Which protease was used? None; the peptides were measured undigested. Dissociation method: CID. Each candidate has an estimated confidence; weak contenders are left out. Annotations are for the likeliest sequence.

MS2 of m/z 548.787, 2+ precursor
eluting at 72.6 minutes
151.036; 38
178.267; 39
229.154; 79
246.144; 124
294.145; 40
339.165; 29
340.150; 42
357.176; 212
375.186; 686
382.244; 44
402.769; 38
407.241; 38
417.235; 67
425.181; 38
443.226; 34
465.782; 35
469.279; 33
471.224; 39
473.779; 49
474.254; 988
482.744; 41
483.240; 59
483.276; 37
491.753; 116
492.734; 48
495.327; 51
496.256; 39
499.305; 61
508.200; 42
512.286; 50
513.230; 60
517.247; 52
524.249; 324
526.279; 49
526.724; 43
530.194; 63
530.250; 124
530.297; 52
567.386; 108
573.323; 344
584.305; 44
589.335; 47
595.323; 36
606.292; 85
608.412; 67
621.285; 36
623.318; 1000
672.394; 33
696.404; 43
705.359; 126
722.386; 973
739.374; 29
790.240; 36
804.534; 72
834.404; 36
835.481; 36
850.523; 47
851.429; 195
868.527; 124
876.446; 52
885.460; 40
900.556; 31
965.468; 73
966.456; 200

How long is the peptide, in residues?
It contains 9 residues.

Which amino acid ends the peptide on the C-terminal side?
L/I (leucine or isoleucine).

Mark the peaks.
246.144 y2, 357.176 y3-18, 375.186 y3, 425.181 b3, 474.254 y4, 496.256 a4, 524.249 b4, 573.323 y5, 595.323 a5, 606.292 b5-17, 623.318 b5, 672.394 y6, 705.359 b6-17, 722.386 b6, 834.404 b7-17, 851.429 b7, 965.468 b8

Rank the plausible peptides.
FYNVVVENL
Match probability: 0.99

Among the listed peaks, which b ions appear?
b3, b4, b5, b6, b7 and b8.

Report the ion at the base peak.
m/z 623.318 is due to b5, that is, the first 5 residues (FYNVV), charge 1+.

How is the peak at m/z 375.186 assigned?
Assignment for m/z 375.186: y3, i.e. the last 3 residues (ENL), charge 1+.